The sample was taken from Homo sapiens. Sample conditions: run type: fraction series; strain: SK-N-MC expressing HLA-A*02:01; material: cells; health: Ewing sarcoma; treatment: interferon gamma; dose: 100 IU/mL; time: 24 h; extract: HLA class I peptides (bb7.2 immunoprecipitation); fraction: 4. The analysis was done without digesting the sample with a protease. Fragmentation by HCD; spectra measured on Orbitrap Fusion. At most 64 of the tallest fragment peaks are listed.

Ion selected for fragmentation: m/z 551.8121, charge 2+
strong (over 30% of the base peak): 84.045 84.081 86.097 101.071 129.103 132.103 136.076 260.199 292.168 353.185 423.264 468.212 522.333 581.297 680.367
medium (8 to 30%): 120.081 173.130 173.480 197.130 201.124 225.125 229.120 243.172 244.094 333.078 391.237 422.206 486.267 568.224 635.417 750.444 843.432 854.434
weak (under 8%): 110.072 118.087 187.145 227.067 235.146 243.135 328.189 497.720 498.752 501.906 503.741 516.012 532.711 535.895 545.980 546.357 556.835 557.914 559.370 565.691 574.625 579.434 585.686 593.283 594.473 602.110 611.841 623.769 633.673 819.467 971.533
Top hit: (pyro)-QLQDIVYKL, 0.99
Chemical formula: C52H83N11O15; Mass error: +2.4 ppm; Explained intensity: 73%; Organism: Homo sapiens; Order not fixed by the main ion series: Q1-L2
Explained peaks: 86.097 immonium L/I; 468.212 b4; 522.333 y4; 581.297 b5; 680.367 b6; 260.199 y2; 423.264 y3; 84.081 immonium K-NH3; 353.185 b3; 132.103 y1; 136.076 immonium Y; 101.071 immonium Q; 292.168 int YK; 84.045 a1; 197.130 a2; 750.444 y6; 843.432 b7; 244.094 int QD; 229.120 int DI; 225.125 b2; 201.124 int DI-CO; 243.172 y2-NH3; 635.417 y5; 486.267 b8++; 391.237 int VYK; 328.189 int DIV; 971.533 b8